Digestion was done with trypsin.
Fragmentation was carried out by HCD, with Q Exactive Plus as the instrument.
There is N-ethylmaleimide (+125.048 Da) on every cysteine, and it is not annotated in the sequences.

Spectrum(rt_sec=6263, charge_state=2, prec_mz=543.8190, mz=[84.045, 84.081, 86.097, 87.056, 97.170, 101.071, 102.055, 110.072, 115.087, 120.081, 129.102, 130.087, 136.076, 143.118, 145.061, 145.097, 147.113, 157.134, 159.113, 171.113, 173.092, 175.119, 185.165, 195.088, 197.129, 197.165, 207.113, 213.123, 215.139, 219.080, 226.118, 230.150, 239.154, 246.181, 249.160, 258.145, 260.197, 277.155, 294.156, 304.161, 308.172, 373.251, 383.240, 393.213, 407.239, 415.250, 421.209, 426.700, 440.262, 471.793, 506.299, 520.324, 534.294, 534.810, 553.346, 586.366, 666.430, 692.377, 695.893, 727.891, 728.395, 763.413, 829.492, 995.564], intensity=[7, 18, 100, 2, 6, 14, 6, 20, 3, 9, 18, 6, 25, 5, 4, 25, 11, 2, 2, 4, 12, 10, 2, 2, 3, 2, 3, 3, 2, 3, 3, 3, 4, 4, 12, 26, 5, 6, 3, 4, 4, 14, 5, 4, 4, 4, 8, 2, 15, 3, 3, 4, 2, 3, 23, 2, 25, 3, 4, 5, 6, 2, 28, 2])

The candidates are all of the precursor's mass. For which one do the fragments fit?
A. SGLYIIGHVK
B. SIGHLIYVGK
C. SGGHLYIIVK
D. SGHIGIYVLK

A. Matches among the b and y ions: 13 for A, 4 for B, 4 for C and 4 for D.

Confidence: 0.99
Fragment annotation:
86.097 → immonium L/I
829.492 → y7
258.145 → b3
666.430 → y6
136.076 → immonium Y
553.346 → y5
110.072 → immonium H
129.102 → y1-H2O
84.081 → immonium K-NH3
440.262 → y4
249.160 → internal LY-CO
147.113 → y1
421.209 → b4
130.087 → y1-NH3
277.155 → internal LY
383.240 → y3
143.118 → internal GL-CO
393.213 → a4
145.061 → b2
415.250 → y7^2
246.181 → y2
308.172 → internal IGH
171.113 → internal GL
407.239 → internal IGHV
534.810 → precursor-H2O^2
506.299 → a5
471.793 → y8^2
294.156 → internal GHV
230.150 → a3
534.294 → b5
195.088 → internal GH